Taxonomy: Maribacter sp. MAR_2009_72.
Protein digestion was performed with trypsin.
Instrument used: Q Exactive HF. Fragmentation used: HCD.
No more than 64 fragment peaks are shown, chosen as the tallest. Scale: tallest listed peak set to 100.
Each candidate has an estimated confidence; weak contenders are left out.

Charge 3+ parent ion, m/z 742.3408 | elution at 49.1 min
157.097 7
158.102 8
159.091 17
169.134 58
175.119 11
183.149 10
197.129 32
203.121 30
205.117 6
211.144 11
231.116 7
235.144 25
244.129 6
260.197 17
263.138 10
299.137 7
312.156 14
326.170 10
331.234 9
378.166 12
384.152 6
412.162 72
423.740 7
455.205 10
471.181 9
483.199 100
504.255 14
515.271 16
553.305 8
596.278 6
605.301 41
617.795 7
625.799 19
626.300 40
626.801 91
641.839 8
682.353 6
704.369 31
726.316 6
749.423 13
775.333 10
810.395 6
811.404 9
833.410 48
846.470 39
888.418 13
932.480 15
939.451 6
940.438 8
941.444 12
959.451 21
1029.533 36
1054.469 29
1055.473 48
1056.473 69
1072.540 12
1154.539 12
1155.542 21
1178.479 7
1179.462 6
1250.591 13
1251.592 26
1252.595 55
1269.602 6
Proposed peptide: YVDFNSPDGNSPVEVTNTNR - secure, 99%
Modified residues: none; Formula: C94H141N27O36; Calculated monoisotopic mass: 2224.0033 Da; Share of listed intensity explained: 23%; Cleavages seen: 10 of 19
Peaks accounted for:
157.097 7 n/a
158.102 8 n/a
159.091 17 n/a
169.134 58 n/a
175.119 11 y1
183.149 10 n/a
197.129 32 n/a
203.121 30 n/a
205.117 6 n/a
211.144 11 n/a
231.116 7 n/a
235.144 25 a2
244.129 6 n/a
260.197 17 n/a
263.138 10 b2
299.137 7 NSP internal
312.156 14 n/a
326.170 10 PVE internal
331.234 9 n/a
378.166 12 b3
384.152 6 PDGN internal
412.162 72 n/a
423.740 7 n/a
455.205 10 n/a
471.181 9 PDGNS internal
483.199 100 n/a
504.255 14 y4
515.271 16 y9 2+
553.305 8 n/a
596.278 6 n/a
605.301 41 y5
617.795 7 n/a
625.799 19 n/a
626.300 40 n/a
626.801 91 n/a
641.839 8 n/a
682.353 6 n/a
704.369 31 y6
726.316 6 b6
749.423 13 n/a
775.333 10 n/a
810.395 6 n/a
811.404 9 n/a
833.410 48 y7
846.470 39 n/a
888.418 13 n/a
932.480 15 y8
939.451 6 n/a
940.438 8 n/a
941.444 12 n/a
959.451 21 n/a
1029.533 36 y9
1054.469 29 n/a
1055.473 48 n/a
1056.473 69 n/a
1072.540 12 n/a
1154.539 12 n/a
1155.542 21 n/a
1178.479 7 b11-H2O
1179.462 6 b11-NH3
1250.591 13 n/a
1251.592 26 n/a
1252.595 55 n/a
1269.602 6 n/a